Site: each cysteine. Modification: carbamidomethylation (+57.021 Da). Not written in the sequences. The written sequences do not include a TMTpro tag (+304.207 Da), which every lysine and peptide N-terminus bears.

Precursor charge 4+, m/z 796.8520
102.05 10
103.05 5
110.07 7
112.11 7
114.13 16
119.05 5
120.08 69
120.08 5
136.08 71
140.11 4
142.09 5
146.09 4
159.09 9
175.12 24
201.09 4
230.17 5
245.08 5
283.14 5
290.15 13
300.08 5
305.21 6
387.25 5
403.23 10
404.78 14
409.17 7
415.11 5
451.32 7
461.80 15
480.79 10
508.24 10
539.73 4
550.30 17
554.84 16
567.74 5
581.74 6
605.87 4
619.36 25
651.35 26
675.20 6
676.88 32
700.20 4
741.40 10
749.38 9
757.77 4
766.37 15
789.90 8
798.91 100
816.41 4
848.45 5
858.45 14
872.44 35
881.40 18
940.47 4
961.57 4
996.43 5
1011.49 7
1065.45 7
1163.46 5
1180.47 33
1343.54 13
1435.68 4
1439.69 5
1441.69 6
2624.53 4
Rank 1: AKNWEDEDFYDS(ph)DDDTFLDR
Est. probability: 0.98
Monoisotopic mass: 3183.3843 Da
Precursor error: -1.7 ppm
Share of listed intensity explained: 74%
Bonds covered: 17 of 19
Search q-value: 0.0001
Taxon: Homo sapiens
Measured neutral mass: 3183.379 Da
Annotated peaks:
102.05 10 immonium E
103.05 5 ?
110.07 7 ?
112.11 7 ?
114.13 16 ?
119.05 5 ?
120.08 69 immonium F
120.08 5 ?
136.08 71 immonium Y
140.11 4 ?
142.09 5 ?
146.09 4 ?
159.09 9 immonium W
175.12 24 y1
201.09 4 ?
230.17 5 ?
245.08 5 int ED
283.14 5 ?
290.15 13 y2
300.08 5 ?
305.21 6 intact tag
387.25 5 ?
403.23 10 y3
404.78 14 b2²⁺
409.17 7 ?
415.11 5 ?
451.32 7 ?
461.80 15 b3²⁺
480.79 10 ?
508.24 10 ?
539.73 4 ?
550.30 17 y4
554.84 16 b4²⁺
567.74 5 ?
581.74 6 ?
605.87 4 ?
619.36 25 b5²⁺
651.35 26 y5
675.20 6 ?
676.88 32 b6²⁺
700.20 4 ?
741.40 10 b7²⁺
749.38 9 ?
757.77 4 ?
766.37 15 y6
789.90 8 b8-H2O²⁺
798.91 100 b8²⁺
816.41 4 ?
848.45 5 ?
858.45 14 ?
872.44 35 b9²⁺
881.40 18 y7
940.47 4 ?
961.57 4 ?
996.43 5 y8
1011.49 7 b11²⁺
1065.45 7 y9-H3PO4
1163.46 5 ?
1180.47 33 y10-H3PO4
1343.54 13 y11-H3PO4
1435.68 4 ?
1439.69 5 ?
1441.69 6 ?
2624.53 4 ?

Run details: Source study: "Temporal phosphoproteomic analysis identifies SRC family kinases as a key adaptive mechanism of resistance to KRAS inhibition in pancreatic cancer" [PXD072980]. Sample origin: Homo sapiens. Conditions of this sample: strain: Panc 04.03; material: pancreatic cancer cells. The peptides result from digestion with trypsin. The peptide ions were fragmented by HCD; the mass spectrometer was Orbitrap Exploris 480.